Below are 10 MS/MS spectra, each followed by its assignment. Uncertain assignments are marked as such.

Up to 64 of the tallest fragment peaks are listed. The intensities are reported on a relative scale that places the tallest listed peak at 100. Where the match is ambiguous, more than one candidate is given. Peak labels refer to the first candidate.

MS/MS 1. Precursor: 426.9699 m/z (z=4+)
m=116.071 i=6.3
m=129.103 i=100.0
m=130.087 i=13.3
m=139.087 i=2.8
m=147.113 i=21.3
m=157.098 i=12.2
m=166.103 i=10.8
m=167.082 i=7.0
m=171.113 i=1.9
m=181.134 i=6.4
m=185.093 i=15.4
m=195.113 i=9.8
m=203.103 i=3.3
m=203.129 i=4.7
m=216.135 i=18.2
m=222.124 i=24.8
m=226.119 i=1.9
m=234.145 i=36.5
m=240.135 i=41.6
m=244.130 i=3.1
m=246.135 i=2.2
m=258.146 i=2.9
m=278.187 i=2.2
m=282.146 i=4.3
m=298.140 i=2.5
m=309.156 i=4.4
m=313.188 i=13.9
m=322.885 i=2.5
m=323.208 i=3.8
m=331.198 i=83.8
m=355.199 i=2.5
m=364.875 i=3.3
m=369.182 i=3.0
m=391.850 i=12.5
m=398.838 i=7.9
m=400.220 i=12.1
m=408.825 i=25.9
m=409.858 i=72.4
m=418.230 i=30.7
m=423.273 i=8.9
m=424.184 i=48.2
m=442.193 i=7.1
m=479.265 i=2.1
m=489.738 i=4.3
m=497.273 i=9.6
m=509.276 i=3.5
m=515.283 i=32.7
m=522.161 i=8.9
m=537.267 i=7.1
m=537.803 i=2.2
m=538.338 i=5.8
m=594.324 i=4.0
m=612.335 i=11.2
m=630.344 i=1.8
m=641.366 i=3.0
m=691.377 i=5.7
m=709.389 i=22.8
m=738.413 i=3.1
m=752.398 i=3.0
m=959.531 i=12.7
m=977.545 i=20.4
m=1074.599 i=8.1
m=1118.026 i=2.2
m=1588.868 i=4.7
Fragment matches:
129.103  y(1)-H2O
130.087  y(1)-NH3
147.113  y(1)
157.098  y(3)-H2O^2
166.103  y(3)^2
167.082  int PS-H2O
185.093  int PS
195.113  int PP
216.135  y(2)-H2O
234.145  y(2)
240.135  b(2)-H2O
258.146  b(2)
282.146  int PPS
313.188  y(3)-H2O
323.208  int KPP
331.198  y(3)
355.199  y(7)^2
400.220  y(4)-H2O
418.230  y(4)
442.193  b(4)-H3PO4
489.738  b(8)-H2O^2
497.273  y(5)-H2O
515.283  y(5)
522.161  b(4)-H2O
594.324  y(6)-H2O
612.335  y(6)
691.377  y(7)-H2O
709.389  y(7)
Interpretation: EKS[+79.9663]DLSKKPPPSPSK, probability 80% / EKSDLS[+79.9663]KKPPPSPSK, probability 20%
The peaks do not settle the modification site.

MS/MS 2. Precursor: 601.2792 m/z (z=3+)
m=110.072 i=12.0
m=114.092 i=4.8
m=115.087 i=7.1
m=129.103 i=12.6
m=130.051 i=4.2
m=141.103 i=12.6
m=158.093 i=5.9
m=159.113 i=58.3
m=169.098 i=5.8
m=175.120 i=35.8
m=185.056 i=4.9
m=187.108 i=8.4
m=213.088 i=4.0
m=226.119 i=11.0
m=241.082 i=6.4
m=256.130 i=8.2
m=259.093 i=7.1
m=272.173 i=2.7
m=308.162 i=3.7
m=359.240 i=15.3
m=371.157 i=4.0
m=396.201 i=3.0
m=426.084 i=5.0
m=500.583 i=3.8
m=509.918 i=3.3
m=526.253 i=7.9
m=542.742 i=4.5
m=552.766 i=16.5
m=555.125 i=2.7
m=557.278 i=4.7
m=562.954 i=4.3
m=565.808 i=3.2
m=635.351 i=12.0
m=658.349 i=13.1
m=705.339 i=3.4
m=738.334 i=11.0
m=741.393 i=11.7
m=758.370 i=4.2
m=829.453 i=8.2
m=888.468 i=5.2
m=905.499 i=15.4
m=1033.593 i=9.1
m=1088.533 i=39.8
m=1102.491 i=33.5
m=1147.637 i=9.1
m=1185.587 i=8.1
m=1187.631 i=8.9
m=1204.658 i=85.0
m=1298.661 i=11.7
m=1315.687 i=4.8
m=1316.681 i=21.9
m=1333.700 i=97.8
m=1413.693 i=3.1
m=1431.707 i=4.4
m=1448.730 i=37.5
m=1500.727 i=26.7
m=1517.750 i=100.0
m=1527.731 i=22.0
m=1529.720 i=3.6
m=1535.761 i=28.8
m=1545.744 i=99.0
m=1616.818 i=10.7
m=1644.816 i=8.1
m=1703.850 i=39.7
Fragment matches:
158.093  y(1)-NH3
159.113  a(2)
169.098  b(2)-H2O
175.120  y(1)
187.108  b(2)
256.130  b(3)-H3PO4
359.240  y(3)
371.157  b(4)-H3PO4
565.808  y(9)-NH3^2
635.351  y(5)
658.349  y(11)-H2O^2
888.468  y(7)-NH3
905.499  y(7)
1033.593  y(8)
1147.637  y(9)
1187.631  y(10)-NH3
1204.658  y(10)
1315.687  y(11)-H2O
1316.681  y(11)-NH3
1333.700  y(11)
1431.707  y(12)-NH3
1448.730  y(12)
1517.750  y(13)-H3PO4
1616.818  y(14)-H3PO4
Interpretation: SVS[+79.9663]DEGNKNRFEAIR, probability 50% / S[+79.9663]VSDEGNKNRFEAIR, probability 45%
The peaks do not settle the modification site.

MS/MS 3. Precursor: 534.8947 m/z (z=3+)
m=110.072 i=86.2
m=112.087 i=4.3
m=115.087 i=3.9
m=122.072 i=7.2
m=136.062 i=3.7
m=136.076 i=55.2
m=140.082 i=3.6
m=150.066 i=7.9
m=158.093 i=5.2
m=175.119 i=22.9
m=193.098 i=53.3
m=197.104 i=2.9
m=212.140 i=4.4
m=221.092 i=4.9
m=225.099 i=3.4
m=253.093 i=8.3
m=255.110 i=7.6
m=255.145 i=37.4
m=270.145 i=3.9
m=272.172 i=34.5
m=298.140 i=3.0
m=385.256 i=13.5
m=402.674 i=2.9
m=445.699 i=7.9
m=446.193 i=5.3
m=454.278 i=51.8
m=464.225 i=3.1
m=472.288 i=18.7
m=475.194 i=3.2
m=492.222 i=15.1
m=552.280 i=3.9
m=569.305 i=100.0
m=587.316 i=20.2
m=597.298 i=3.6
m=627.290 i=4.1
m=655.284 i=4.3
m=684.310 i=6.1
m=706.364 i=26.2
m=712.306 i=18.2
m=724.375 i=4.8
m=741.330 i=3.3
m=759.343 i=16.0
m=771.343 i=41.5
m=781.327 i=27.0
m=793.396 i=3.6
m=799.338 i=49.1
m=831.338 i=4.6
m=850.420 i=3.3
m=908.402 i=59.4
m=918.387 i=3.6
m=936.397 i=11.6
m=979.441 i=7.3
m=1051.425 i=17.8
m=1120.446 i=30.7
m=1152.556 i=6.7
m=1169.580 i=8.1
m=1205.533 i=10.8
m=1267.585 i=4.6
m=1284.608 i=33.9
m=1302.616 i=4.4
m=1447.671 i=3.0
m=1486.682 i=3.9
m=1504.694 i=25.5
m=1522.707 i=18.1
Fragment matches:
110.072  imm. H
112.087  imm. R-NH3
136.076  imm. Y
158.093  y(1)-NH3
175.119  y(1)
193.098  a(2)
197.104  int SH-CO
221.092  b(2)
225.099  int SH
253.093  int HD
255.145  y(2)-NH3
272.172  y(2)
385.256  y(3)
402.674  y(6)^2
446.193  y(7)^2
454.278  y(4)-H3PO4
464.225  a(4)
475.194  b(4)-NH3
492.222  b(4)
569.305  y(5)-H3PO4
627.290  a(5)
655.284  b(5)
684.310  a(6)
706.364  y(6)-H3PO4
712.306  b(6)
771.343  a(7)
781.327  b(7)-H2O
793.396  y(7)-H3PO4
799.338  b(7)
850.420  y(8)-H3PO4
908.402  a(8)
918.387  b(8)-H2O
936.397  b(8)
1051.425  b(9)
1120.446  b(10)-H3PO4
1169.580  y(10)-H3PO4
1284.608  y(11)-H3PO4
1447.671  y(12)-H3PO4
Interpretation: GYDRYGSHDS[+79.9663]LPR, probability 99%

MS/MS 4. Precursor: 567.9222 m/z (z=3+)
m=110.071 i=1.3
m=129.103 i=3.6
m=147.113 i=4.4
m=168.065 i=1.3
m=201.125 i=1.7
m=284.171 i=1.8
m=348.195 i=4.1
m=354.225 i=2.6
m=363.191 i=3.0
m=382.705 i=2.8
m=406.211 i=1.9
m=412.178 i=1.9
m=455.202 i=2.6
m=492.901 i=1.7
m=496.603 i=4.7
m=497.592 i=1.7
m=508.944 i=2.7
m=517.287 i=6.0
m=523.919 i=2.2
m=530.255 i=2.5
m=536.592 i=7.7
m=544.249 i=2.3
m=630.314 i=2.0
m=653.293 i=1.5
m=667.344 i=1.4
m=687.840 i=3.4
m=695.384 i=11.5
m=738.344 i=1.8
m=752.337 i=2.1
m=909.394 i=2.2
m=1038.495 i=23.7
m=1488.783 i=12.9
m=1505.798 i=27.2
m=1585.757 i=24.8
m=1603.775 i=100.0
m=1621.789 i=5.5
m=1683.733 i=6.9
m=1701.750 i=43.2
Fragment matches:
110.071  imm. H
129.103  y(1)-H2O
147.113  y(1)
284.171  y(2)
348.195  y(6)^2
354.225  b(3)-H3PO4
382.705  y(7)-H3PO4^2
412.178  b(6)-NH3^2
455.202  b(7)-H3PO4^2
517.287  b(4)-H3PO4
544.249  y(9)^2
695.384  y(6)
909.394  b(7)-H3PO4
1701.750  precursor
Interpretation: RKS[+79.9663]YPQS[+79.9663]PQVSHK, probability 90%

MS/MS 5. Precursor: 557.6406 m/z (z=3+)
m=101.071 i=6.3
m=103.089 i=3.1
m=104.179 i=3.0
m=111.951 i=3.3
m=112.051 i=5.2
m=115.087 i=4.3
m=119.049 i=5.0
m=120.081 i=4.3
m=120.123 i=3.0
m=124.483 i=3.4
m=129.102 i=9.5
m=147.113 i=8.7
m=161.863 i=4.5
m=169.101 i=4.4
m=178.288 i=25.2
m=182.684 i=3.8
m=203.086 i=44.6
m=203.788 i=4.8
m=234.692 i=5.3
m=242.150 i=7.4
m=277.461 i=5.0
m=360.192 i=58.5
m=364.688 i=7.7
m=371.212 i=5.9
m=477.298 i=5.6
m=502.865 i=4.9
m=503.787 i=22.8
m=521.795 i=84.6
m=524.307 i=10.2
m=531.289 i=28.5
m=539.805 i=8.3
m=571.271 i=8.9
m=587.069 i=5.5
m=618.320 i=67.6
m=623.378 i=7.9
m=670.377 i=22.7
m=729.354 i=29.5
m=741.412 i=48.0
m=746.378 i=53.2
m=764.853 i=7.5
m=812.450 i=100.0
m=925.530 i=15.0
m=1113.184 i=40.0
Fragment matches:
101.071  imm. Q
129.102  y(1)-H2O
147.113  y(1)
242.150  int LQ
364.688  y(7)-H2O^2
371.212  b(7)^2
524.307  b(5)-NH3
531.289  y(5)
618.320  y(6)
670.377  b(6)
729.354  y(7)-NH3
741.412  b(7)
746.378  y(7)
812.450  b(8)
925.530  b(9)
Interpretation: KIADLEAALQSAQNAK, probability 90%

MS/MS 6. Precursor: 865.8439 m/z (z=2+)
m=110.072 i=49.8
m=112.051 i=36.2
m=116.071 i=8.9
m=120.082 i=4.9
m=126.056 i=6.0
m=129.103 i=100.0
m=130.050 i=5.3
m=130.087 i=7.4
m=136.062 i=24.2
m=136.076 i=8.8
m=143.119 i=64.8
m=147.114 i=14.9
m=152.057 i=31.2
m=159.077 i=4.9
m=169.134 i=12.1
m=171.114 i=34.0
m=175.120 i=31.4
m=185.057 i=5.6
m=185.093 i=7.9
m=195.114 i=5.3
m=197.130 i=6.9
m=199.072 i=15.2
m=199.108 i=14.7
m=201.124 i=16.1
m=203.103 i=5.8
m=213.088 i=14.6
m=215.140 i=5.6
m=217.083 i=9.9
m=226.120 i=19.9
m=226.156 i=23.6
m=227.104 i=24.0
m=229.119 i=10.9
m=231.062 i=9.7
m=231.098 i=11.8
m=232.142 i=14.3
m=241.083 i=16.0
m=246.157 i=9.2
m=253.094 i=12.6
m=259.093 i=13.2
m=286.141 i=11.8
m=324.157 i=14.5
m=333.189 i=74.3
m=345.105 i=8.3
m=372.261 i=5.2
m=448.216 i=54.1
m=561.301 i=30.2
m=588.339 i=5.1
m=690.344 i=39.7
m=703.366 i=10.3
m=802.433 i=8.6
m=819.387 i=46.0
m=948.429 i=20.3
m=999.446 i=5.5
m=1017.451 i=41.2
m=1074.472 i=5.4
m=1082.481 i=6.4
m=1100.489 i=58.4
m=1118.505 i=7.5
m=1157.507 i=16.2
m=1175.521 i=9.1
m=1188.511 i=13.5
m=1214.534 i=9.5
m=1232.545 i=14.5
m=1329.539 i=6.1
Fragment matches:
143.119  a(2)
171.114  b(2)
175.120  y(1)
232.142  y(2)
286.141  b(3)
333.189  y(3)
345.105  int DDGG
448.216  y(4)
561.301  y(5)
690.344  y(6)
819.387  y(7)
948.429  y(8)
1017.451  y(9)-H3PO4
1118.505  y(10)-H3PO4
1175.521  y(11)-H3PO4
1232.545  y(12)-H3PO4
Interpretation: GLDDGGTS[+79.9663]EEEIDTGR, probability 95%

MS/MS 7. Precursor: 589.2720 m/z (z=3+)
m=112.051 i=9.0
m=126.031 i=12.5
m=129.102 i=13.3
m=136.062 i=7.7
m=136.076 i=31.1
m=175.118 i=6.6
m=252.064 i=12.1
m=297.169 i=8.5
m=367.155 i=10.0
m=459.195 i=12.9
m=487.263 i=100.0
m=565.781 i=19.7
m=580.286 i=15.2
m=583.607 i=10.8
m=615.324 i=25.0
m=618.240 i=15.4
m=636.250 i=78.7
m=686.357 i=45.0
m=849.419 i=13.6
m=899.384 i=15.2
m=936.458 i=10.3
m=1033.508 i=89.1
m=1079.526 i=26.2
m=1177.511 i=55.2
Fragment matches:
136.076  imm. Y
175.118  y(1)
297.169  b(3)-H3PO4
367.155  b(7)^2
459.195  b(9)^2
487.263  y(4)
565.781  y(10)^2
615.324  y(5)
618.240  b(6)-H2O
636.250  b(6)
686.357  y(6)
849.419  y(7)
899.384  b(9)-H2O
936.458  y(8)
1033.508  y(9)
Interpretation: RS[+79.9663]APSGPPSYAQPSQR, probability 95% / RSAPS[+79.9663]GPPSYAQPSQR, probability 5%
The peaks do not settle the modification site.

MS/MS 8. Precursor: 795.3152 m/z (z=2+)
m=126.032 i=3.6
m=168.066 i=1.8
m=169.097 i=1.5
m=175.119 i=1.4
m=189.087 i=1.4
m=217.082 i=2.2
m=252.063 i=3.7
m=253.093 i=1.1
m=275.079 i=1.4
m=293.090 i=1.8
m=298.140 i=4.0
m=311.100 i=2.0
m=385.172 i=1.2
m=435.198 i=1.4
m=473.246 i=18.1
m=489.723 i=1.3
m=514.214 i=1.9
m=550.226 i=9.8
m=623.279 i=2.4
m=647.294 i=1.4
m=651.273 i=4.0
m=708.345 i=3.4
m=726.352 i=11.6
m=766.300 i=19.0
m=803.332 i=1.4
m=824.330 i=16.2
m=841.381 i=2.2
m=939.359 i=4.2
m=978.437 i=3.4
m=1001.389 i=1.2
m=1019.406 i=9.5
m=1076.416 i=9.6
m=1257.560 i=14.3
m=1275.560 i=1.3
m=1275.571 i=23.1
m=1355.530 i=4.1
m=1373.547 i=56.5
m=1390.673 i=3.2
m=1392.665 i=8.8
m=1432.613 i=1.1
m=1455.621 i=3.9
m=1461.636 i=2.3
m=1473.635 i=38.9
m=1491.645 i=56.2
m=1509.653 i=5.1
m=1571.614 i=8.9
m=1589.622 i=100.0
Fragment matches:
169.097  int PA
175.119  y(1)
189.087  a(2)
217.082  b(2)
253.093  int HD
298.140  int EPA
385.172  b(4)
435.198  int PAEH
473.246  y(4)
489.723  y(9)-H3PO4^2
514.214  b(5)
550.226  int PAEHD
623.279  a(6)
651.273  b(6)
726.352  y(7)-H3PO4
766.300  b(7)
824.330  y(7)
841.381  y(8)-H3PO4
939.359  y(8)
978.437  y(9)-H3PO4
1019.406  b(10)-H3PO4
1076.416  y(9)
1275.571  y(12)-H3PO4
1355.530  y(12)-H2O
1373.547  y(12)
1589.622  precursor
Interpretation: SEPAEHDPSS[+79.9663]PNSR, probability 85% / SEPAEHDPS[+79.9663]SPNSR, probability 10%
The peaks do not settle the modification site.

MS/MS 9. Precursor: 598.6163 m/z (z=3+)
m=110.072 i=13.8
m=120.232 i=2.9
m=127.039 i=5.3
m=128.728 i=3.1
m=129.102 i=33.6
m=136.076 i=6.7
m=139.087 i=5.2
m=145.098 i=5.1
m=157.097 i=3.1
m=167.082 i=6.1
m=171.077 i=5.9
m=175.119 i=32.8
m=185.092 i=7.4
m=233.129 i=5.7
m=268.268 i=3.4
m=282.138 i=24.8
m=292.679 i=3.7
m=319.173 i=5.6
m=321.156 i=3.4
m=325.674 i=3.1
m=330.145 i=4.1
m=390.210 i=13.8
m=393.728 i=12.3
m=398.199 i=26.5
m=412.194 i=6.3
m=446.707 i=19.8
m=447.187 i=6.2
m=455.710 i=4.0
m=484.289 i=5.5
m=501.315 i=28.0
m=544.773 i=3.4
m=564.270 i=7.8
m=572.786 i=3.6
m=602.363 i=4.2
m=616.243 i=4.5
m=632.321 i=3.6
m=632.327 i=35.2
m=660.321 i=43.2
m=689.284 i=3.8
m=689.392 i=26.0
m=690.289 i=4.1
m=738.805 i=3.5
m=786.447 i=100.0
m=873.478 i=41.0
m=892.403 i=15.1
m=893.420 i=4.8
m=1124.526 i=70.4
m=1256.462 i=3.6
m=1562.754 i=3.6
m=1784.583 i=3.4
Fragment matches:
110.072  imm. H
136.076  imm. Y
157.097  int SP-CO
167.082  int SP-H2O
175.119  y(1)
185.092  int SP
282.138  b(5)-H3PO4^2
292.679  y(5)-H2O^2
393.728  y(7)^2
412.194  b(7)-H3PO4^2
455.710  b(8)-H3PO4^2
484.289  y(4)-NH3
501.315  y(4)
602.363  y(5)
660.321  b(6)-H3PO4
689.392  y(6)
786.447  y(7)
873.478  y(8)
Interpretation: HREAS[+79.9663]PYSPSTPTKR, probability 99%

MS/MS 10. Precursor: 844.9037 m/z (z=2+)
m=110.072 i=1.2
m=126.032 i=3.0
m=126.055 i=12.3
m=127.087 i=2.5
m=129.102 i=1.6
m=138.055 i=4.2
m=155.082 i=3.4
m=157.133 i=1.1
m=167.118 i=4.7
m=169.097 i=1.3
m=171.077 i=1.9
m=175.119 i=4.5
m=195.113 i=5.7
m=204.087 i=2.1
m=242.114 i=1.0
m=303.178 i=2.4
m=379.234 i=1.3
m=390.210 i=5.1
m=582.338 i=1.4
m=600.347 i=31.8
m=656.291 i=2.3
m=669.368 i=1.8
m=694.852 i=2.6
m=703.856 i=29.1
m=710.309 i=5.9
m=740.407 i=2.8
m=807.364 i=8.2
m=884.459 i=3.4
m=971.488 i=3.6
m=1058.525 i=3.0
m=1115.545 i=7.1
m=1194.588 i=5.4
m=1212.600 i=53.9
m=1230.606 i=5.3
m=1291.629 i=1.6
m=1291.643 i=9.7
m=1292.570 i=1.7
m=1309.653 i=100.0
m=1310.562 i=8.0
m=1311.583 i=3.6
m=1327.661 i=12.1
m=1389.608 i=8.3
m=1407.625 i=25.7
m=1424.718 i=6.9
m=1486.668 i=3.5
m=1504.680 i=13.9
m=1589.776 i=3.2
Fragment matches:
127.087  int PG-CO
155.082  int PG
157.133  a(2)
167.118  b(2)-H2O
169.097  int AP
175.119  y(1)
195.113  int PP
242.114  int PGS
303.178  y(2)
379.234  b(4)
390.210  y(3)
582.338  y(5)-H2O
600.347  y(5)
669.368  y(6)-H3PO4
703.856  y(15)-H3PO4^2
740.407  y(7)-H3PO4
884.459  y(9)-H3PO4
971.488  y(10)-H3PO4
1058.525  y(11)-H3PO4
1115.545  y(12)-H3PO4
1212.600  y(13)-H3PO4
1292.570  y(13)-H2O
1309.653  y(14)-H3PO4
1310.562  y(13)
1389.608  y(14)-H2O
1407.625  y(14)
1486.668  y(15)-H2O
1504.680  y(15)
Interpretation: LAPPPGSSGSAS[+79.9663]PLSQR, probability 98%

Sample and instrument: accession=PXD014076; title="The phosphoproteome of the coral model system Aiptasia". The material is from Exaiptasia diaphana. Enzymatic digestion was performed using trypsin. Where isotope peaks gave a fragment's charge, it was converted to its singly charged m/z.